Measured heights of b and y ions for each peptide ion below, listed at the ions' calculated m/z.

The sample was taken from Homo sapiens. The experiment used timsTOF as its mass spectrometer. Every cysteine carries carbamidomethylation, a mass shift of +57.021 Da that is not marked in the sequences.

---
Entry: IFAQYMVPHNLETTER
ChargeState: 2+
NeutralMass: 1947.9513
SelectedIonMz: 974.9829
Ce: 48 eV
mz: [261.160,405.209,460.255,506.257,623.319,635.299,748.384,754.359,853.428,862.427,999.485,1096.538,1195.607,1201.582,1326.647]
intensity: [512,636,586,999,421,330,206,586,809,421,322,694,74,124,297]
annotation: ["b2","y3","b4","y4","b5","y5","y6","b6","b7","y7","y8","y9","y10","b10","y11"]

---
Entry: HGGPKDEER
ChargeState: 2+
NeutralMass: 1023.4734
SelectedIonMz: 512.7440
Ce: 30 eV
mz: [252.109,304.162,433.204,548.231,592.284,676.326,721.326,773.379,830.400,850.369,887.422]
intensity: [369,360,156,582,237,346,308,251,317,204,999]
annotation: ["b3","y2","y3","y4","b6","y5","b7","y6","y7","b8","y8"]

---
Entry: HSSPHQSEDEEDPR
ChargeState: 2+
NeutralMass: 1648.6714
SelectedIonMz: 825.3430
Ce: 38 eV
mz: [272.172,312.130,516.241,645.284,674.300,760.311,976.385,1005.402,1104.444,1378.514,1425.588]
intensity: [999,924,404,617,850,330,595,244,606,96,244]
annotation: ["y2","b3","y4","y5","b6","y6","y8","b9","y9","b12","y12"]

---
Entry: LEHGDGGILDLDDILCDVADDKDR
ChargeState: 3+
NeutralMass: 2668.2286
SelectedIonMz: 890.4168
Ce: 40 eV
mz: [418.241,504.243,533.268,552.241,618.299,666.284,732.354,779.368,892.452,1007.479,1093.458]
intensity: [506,706,386,440,719,326,999,353,273,320,260]
annotation: ["y3","b10++","y4","b5","b12++","b7","b14++","b8","b9","b10","y9"]

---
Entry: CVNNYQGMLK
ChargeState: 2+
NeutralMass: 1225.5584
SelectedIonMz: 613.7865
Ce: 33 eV
mz: [260.106,260.197,391.237,448.259,488.192,576.317,651.255,739.381,836.336,853.424,967.467,1066.535]
intensity: [412,266,533,672,400,345,375,321,145,454,999,285]
annotation: ["b2","y2","y3","y4","b4","y5","b5","y6","b7","y7","y8","y9"]

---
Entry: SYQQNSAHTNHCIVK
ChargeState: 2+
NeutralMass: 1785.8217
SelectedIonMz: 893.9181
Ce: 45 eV
mz: [507.220,519.296,621.263,656.355,708.295,770.398,1008.504,1079.542,1131.481]
intensity: [367,485,470,830,73,999,389,287,257]
annotation: ["b4","y4","b5","y5","b6","y6","y8","y9","b10"]

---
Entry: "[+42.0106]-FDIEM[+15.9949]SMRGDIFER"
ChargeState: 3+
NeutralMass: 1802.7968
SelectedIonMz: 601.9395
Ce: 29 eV
mz: [304.162,418.197,446.735,451.230,512.256,563.239,564.314,679.341,694.275,750.353,892.464]
intensity: [405,617,661,999,437,257,909,463,410,266,828]
annotation: ["y2","b3","y7++","y3","y8++","b9++","y4","y5","b5","y12++","y7"]

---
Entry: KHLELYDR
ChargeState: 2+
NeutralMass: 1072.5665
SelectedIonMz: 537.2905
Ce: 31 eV
mz: [290.146,379.245,453.209,566.293,695.336,808.420,899.462,945.479]
intensity: [411,999,709,572,564,491,532,774]
annotation: ["y2","b3","y3","y4","y5","y6","b7","y7"]